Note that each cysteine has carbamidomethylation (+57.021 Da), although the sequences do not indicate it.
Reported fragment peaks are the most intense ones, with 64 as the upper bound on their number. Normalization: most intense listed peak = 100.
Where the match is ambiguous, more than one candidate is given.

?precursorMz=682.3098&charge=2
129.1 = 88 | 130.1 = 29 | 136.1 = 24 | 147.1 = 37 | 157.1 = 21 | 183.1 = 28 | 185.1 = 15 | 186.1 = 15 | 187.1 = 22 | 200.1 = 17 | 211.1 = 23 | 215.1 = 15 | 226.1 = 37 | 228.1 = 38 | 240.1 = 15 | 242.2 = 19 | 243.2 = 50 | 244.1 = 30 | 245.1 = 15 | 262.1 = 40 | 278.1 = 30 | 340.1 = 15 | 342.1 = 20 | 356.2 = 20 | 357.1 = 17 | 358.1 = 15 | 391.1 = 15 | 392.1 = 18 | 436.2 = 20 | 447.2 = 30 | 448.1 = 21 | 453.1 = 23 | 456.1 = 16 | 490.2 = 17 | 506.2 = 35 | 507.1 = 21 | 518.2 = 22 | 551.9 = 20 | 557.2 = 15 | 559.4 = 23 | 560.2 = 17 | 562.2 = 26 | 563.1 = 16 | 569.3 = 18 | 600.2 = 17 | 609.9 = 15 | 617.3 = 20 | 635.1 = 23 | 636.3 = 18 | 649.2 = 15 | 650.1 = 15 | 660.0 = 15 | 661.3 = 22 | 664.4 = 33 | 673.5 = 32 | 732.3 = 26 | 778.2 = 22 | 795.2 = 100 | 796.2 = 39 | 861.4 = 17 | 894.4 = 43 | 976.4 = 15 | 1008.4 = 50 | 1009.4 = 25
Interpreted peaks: 129.1 (y_1-H2O), 147.1 (y_1), 200.1 (a_2), 211.1 (b_2-NH3), 228.1 (b_2), 278.1 (y_2), 356.2 (b_3), 392.1 (y_3), 453.1 (b_4-NH3), 506.2 (y_4), 569.3 (b_5), 635.1 (y_5), 673.5 (precursor-H2O++), 795.2 (y_6), 796.2 (y_6 isotope), 894.4 (y_7), 1008.4 (y_8), 1009.4 (y_8 isotope)
Candidate peptides: {"LNQNVCENNMK": 0.99}
Chemical formula: C53H90N18O20S2 | Monoisotopic mass: 1362.6020 Da | Precursor mass error: +2.2 ppm | Cleavages seen: 9 of 10 | Precursor neutral mass: 1362.605 Da | Order not shown by the fragments: L1-N2

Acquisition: The sample comes from Plasmodium berghei anka. Fragment m/z values are accurate only to about 0.5.